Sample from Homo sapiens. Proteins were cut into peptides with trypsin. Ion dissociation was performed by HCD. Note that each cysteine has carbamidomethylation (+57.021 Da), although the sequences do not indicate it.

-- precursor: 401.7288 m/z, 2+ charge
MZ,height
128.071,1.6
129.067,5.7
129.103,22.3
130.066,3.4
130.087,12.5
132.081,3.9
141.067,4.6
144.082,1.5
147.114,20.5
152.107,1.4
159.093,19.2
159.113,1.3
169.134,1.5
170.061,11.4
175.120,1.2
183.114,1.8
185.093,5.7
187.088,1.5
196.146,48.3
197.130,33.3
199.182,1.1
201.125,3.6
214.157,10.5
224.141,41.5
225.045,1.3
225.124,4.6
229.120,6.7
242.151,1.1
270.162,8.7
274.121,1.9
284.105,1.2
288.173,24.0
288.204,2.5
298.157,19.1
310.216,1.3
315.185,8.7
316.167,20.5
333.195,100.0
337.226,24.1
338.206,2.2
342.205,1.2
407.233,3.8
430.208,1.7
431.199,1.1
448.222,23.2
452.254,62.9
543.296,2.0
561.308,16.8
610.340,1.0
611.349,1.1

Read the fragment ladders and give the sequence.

A precursor at m/z 401.7288 with charge 2+ means a neutral mass of 801.443 Da.

Stepping through the y ions from the C-terminus, beginning from water plus a proton (19.018):
y1 147.114: +128.096 = K
y2 333.195: +186.081 = W
y3 448.222: +115.027 = D
y4 561.308: +113.086 = L/I
Delta mass, final y ion to intact peptide (MH+): 241.14 = a gap consistent with L/I + Q

That gives <gap 241.14>LDWK; these steps do not settle the rest. L stands for leucine or isoleucine, which have the same mass.

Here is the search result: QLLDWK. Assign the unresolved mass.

241.14 = QL (calculated 241.143)
Its calculated mass is 801.438 Da, and the precursor gives 801.443.

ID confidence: good
Fragment matches: 147.114 y1 +K, 333.195 y2 +W, 448.222 y3 +D, 561.308 y4 +L, 242.151 b2 +QL, 129.103 y1-H2O, 130.087 y1-NH3, 315.185 y2-H2O, 316.167 y2-NH3, 430.208 y3-H2O, 431.199 y3-NH3, 543.296 y4-H2O, 224.141 b2-H2O, 225.124 b2-NH3, 337.226 b3-H2O, 338.206 b3-NH3, 452.254 b4-H2O, 214.157 a2, 201.125 internal-LD-CO, 229.120 internal-LD, 342.205 internal-LLD, 159.093 immonium W